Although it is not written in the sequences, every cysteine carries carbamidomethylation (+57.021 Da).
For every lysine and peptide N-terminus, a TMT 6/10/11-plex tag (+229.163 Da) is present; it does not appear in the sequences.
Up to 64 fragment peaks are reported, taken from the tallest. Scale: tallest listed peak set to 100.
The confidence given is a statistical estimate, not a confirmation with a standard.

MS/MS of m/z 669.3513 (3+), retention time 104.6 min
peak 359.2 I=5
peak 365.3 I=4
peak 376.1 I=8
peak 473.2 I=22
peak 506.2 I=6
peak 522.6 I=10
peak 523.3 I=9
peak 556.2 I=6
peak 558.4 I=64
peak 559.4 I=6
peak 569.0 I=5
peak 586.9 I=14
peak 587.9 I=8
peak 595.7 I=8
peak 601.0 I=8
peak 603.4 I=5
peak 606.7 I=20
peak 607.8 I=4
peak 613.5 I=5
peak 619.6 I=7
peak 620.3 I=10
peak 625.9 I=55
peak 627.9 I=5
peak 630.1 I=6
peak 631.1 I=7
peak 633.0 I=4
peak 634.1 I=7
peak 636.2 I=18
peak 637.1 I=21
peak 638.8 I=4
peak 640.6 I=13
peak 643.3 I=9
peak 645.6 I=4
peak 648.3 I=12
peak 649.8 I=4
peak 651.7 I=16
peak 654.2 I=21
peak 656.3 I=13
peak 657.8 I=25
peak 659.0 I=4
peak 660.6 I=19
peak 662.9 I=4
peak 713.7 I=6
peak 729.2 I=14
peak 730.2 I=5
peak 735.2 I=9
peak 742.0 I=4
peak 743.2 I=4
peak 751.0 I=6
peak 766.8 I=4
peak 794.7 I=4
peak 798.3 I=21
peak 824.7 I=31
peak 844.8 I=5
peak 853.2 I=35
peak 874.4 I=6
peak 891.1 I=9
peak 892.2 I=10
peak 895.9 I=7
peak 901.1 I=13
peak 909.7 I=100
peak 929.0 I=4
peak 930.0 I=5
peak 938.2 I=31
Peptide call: DLTAVSNNAGVDNFGLGL 0.90
Theoretical neutral mass: 2005.0319 Da; Precursor mass error: +0.1 ppm; Backbone bonds with an ion: 10 of 17; From protein: Succinyl-CoA:3-ketoacid coenzyme A transferase 1, mitochondrial (Oxct1, Q9D0K2); Species: Mus musculus; Peptide ends: one end was not made by the enzyme; Stretches of unproven order: D1-V5, S6-A9
Assignments:
mz,ion
506.2,y5+
558.4,b9++
586.9,b10++
620.3,y6+
636.2,b11++
729.2,b5+
730.2,b5+ 13C
735.2,y7+
798.3,b6-H2O+
824.7,b14++
853.2,b15++
891.1,y9+
909.7,b16++
938.2,b17++

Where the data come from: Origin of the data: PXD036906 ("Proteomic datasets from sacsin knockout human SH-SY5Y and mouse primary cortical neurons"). The sample was prepared from Mus musculus. Lysates acetone precipitated, reduced, alkylated, trypsin digested, TMT labelled and mixed, high pH reversed-phase fractionated into 24 concatenated fractions; nanoLC C18 on Orbitrap Fusion Lumos in SPS-MS3 mode. Peptides were generated by digestion with trypsin. The experiment used CID for fragmentation. Low-resolution MS/MS; allow 0.5 m/z on fragment masses.